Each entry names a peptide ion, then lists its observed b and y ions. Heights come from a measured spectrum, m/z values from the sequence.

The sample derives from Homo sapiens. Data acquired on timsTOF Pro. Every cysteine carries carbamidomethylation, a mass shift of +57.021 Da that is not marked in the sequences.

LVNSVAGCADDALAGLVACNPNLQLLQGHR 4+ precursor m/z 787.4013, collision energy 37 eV
327.203  43 b3
369.199  38 y3
414.235  43 b4
497.258  43 y4
513.303  25 b5
588.336  100 y10^2+
610.342  33 y5
723.426  9 y6
725.373  43 y12^2+
760.891  76 y13^2+
810.425  51 y14^2+
851.485  43 y7
866.967  76 y15^2+
895.478  58 y16^2+
930.997  63 y17^2+
964.569  33 y8
987.539  40 y18^2+
1078.612  52 y9
1102.483  24 b11
1173.521  42 b12
1175.664  41 y10
1289.707  31 y11
1449.738  13 y12

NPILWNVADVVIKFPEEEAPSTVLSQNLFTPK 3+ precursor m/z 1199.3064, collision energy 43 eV
244.166  66 y2
325.187  39 b3
345.213  57 y3
438.271  66 b4
492.282  52 y4
624.350  86 b5
624.353  51 y11^2+
716.396  43 y13^2+
719.409  38 y6
738.393  27 b6
751.914  58 y14^2+
805.459  60 b14^2+
837.462  25 b7
847.467  70 y7
880.957  57 y16^2+
908.499  23 b8
934.499  28 y8
994.005  52 y18^2+
1023.526  38 b9
1047.549  63 b18^2+
1047.583  27 y9
1067.539  44 y19^2+
1083.068  100 b19^2+
1122.594  6 b10
1131.586  71 y20^2+
1131.594  57 b20^2+
1188.128  72 y21^2+
1237.662  54 y22^2+
1247.699  28 y11
1275.168  48 b23^2+
1287.197  40 y23^2+
1331.710  39 b24^2+
1334.731  42 y12
1334.747  48 b12
1380.229  61 y25^2+
1431.784  14 y13
1502.821  27 y14
1579.824  61 y28^2+
1626.353  49 b29^2+

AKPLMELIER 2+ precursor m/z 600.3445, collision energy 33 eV
304.162  61 y2
417.246  4 y3
530.330  42 y4
659.372  37 y5
790.413  50 y6
903.497  44 y7
1000.550  100 y8

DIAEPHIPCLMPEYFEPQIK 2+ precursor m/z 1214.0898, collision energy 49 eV
485.308  70 y4
526.251  64 b5
663.310  36 b6
761.419  100 y6
776.394  65 b7
1033.477  19 b9
1053.525  51 y8
1150.578  48 y9